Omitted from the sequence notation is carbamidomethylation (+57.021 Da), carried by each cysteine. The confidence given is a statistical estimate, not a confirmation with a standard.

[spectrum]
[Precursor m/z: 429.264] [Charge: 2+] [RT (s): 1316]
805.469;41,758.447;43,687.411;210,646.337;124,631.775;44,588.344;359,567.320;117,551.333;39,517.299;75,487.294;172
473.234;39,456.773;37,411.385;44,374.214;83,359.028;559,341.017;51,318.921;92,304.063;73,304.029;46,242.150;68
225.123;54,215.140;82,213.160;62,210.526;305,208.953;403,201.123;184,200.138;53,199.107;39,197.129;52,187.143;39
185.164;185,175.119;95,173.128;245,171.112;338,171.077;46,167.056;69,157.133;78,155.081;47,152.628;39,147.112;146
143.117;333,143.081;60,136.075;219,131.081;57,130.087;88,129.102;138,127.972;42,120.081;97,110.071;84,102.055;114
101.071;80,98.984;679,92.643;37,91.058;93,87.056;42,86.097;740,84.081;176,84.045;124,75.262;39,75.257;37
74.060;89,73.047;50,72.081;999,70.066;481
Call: VAVTLQAR
Confidence in the match: firm, 99%
Intensity explained: 38%; Backbone bonds with an ion: 6 of 7; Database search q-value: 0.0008; Measured neutral mass: 856.513 Da; Order not shown by the fragments: Q6-A7
Interpreted peaks: y_1 = 175.119, y_3 = 374.214, y_4 = 487.294, y_5 = 588.344, y_6 = 687.411, y_7 = 758.447, b_2 = 171.112, a_2 = 143.117, V immonium = 72.081, T immonium = 74.060, Q-NH3 immonium = 84.045, L/I immonium = 86.097, Q immonium = 101.071

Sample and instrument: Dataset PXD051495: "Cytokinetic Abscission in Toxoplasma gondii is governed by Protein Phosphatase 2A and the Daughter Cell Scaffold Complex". Sample: Toxoplasma gondii. The peptides result from digestion with trypsin. Instrument of acquisition: Q Exactive HF.